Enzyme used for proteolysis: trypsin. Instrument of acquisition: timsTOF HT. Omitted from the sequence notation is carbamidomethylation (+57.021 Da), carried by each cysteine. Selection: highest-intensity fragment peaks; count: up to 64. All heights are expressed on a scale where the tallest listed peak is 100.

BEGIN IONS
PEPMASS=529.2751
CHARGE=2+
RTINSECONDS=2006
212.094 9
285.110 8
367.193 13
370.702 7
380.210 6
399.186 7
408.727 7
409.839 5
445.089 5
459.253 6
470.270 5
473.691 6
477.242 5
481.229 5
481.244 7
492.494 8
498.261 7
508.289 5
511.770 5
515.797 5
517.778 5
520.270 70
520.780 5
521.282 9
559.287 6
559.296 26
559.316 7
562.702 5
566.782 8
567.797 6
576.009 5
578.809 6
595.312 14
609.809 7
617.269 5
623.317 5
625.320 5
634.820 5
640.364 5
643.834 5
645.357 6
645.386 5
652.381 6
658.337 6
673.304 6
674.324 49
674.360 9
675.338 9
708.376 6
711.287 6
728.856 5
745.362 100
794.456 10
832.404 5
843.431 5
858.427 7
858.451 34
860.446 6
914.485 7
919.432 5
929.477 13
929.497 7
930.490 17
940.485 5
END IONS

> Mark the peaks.
y6 745.362
p-H2O²⁺ 520.270
y5 674.324
y7 858.451
y4 559.296
y8 929.477
b4-NH3 367.193
b5-H2O 481.244

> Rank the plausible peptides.
  QAIADTWPR [99%]

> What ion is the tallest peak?
The peak at m/z 745.362 comes from y6, that is, the last 6 residues (ADTWPR), charge 1+.

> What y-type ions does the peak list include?
y4, y5, y6, y7 and y8.

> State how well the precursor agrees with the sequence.
Calculation gives m/z 529.2749, hence an error of +0.4 ppm.

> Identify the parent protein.
GDP-L-fucose synthase (NEF87_000166, A0ABY6HKD3), residues 272 to 280.